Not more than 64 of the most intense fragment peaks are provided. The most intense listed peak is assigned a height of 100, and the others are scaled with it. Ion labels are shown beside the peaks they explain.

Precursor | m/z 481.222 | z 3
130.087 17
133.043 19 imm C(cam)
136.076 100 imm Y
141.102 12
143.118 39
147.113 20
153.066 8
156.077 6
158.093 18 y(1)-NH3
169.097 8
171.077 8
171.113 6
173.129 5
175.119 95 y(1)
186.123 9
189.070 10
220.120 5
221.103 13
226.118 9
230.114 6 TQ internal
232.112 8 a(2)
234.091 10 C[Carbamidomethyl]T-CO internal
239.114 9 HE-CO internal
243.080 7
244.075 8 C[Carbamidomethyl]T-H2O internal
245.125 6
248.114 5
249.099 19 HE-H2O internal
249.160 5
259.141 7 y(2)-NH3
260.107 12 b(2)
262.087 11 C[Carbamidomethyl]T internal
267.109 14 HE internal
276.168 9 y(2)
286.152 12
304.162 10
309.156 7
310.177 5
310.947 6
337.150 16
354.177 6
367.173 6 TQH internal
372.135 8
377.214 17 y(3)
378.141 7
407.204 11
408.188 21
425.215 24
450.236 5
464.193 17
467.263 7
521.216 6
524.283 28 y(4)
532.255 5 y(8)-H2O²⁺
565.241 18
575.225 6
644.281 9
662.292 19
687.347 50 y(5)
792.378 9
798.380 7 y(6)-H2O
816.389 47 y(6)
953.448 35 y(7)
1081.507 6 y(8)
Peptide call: VC[Carbamidomethyl]TQHEYFTTR (confident)
Formula: C62H92N18O20S
Calculated monoisotopic mass: 1440.6456 Da
Explained intensity: 56%
Cleavages seen: 9 of 10
Stretches of unproven order: V1-C2

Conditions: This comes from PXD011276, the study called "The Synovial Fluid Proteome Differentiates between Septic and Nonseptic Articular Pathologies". The sample analysed here came from Equus caballus. The digestion used trypsin. The mass spectrometer was Q Exactive.